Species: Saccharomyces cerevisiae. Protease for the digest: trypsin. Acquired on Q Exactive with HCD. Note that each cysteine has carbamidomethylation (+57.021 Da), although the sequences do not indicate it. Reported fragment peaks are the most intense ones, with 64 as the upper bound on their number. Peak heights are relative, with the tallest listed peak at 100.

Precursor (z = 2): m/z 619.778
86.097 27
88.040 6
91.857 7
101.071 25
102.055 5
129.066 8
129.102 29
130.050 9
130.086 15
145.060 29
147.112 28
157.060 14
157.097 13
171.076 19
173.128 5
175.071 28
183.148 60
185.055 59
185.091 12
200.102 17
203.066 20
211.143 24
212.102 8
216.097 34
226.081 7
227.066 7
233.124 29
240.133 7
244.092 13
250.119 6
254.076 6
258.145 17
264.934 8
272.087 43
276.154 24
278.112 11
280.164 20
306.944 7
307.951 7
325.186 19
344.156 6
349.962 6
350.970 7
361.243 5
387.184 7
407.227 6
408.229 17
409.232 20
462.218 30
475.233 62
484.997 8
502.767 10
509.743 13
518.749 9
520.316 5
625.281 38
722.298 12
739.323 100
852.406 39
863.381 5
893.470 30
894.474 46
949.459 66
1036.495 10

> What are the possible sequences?
DSSPINYGEEK (confidence 99%)

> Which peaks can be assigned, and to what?
m/z 739.323: y6
m/z 949.459: y8
m/z 475.233: y8++
m/z 183.148: int. PI-CO
m/z 185.055: b2-H2O
m/z 272.087: b3-H2O
m/z 852.406: y7
m/z 625.281: y5
m/z 462.218: y4
m/z 129.102: y1-H2O
m/z 175.071: a2
m/z 147.112: y1
m/z 86.097: imm(L/I)
m/z 211.143: int. PI
m/z 276.154: y2
m/z 203.066: b2
m/z 325.186: int. PIN
m/z 258.145: y2-H2O
m/z 130.086: y1-NH3
m/z 157.097: int. SP-CO
m/z 509.743: y9-H2O++
m/z 722.298: y6-NH3
m/z 185.091: int. SP
m/z 278.112: int. NY
m/z 1036.495: y9
m/z 518.749: y9++
m/z 387.184: y3-H2O
m/z 88.040: a1
m/z 250.119: int. NY-CO
m/z 102.055: imm(E)